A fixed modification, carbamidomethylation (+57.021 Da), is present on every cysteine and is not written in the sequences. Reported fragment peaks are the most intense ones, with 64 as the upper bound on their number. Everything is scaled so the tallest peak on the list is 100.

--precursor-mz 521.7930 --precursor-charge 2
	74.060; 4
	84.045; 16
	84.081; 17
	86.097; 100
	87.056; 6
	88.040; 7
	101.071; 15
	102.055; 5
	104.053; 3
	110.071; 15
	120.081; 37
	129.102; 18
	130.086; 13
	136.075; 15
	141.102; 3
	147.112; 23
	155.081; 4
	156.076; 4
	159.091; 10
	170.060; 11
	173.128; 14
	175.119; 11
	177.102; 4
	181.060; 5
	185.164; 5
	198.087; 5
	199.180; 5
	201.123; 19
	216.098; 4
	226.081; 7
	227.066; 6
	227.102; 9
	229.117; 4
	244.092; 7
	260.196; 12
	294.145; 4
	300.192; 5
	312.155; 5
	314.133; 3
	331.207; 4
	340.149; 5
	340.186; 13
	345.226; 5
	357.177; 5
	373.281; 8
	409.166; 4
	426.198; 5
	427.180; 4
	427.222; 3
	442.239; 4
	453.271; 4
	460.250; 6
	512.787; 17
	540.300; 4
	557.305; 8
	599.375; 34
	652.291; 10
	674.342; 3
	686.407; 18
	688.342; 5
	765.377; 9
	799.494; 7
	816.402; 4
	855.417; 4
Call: QDLSPELLK
Confidence: very high
Not ruled out: none
Mods: none
Molecular formula: C46H79N11O16
Precursor mass error: +0.8 ppm
Explained intensity: 67%
Cleavages seen: 6 of 8
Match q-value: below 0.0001
Organism: Mus musculus
Precursor neutral mass: 1041.571 Da
Interpreted peaks:
147.112 → y1 +K
260.196 → y2 +L
373.281 → y3 +L
599.375 → y5 +PE
300.192 → y5^2
686.407 → y6 +S
799.494 → y7 +L
244.092 → b2 +QD
357.177 → b3 +L
129.102 → y1-18
130.086 → y1-17
226.081 → b2-18
227.066 → b2-17
340.149 → b3-17
426.198 → b4-18
427.180 → b4-17
652.291 → b6-18
765.377 → b7-18
101.071 → a1
216.098 → a2
512.787 → p-18^2
173.128 → LS-28 internal
201.123 → LS internal
227.102 → PE internal
314.133 → SPE internal
340.186 → PEL internal
453.271 → PELL internal
84.045 → Imm-E-18
84.081 → Imm-K-17
86.097 → Imm-L/I
88.040 → Imm-D
102.055 → Imm-E
Likely co-fragmented peptide: DIQMPDGIR (2+, m/z 522.76): y1 175.119, b2 229.117, y3 345.226, y4 460.250, y5 557.305, y6 688.342, y7 816.402

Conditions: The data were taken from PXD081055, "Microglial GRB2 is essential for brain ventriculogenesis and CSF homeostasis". This sample is of Mus musculus origin. Recorded for this sample: material: whole brain; genotype: wild type (Grb2 fl/fl control). Peptides were produced with trypsin as the protease. Mass spectrometer Q Exactive Plus, fragmentation HCD.